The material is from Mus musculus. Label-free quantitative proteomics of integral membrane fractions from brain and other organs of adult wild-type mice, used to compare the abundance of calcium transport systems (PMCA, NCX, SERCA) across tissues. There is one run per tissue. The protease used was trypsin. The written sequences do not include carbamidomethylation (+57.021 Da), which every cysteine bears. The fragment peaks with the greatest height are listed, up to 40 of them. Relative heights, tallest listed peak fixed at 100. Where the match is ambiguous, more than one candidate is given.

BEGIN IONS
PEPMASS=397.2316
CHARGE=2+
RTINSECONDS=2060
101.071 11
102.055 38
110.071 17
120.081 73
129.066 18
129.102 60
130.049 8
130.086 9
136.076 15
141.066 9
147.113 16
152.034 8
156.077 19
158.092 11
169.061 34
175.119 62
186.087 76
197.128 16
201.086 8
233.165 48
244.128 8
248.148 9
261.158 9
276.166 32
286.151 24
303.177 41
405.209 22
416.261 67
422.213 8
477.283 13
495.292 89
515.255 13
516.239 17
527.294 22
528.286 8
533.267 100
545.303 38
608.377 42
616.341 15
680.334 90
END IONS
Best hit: GQLPPGPK (possible, 60%)
Neutral mass: 792.449 Da
Assignments: 101.07 [imm Q] | 129.10 [y1-H2O] | 130.09 [y1-NH3] | 147.11 [y1] | 158.09 [a2] | 169.06 [b2-NH3] | 186.09 [b2] | 248.15 [y5++] | 495.29 [y5] | 533.27 [b6-NH3] | 608.38 [y6]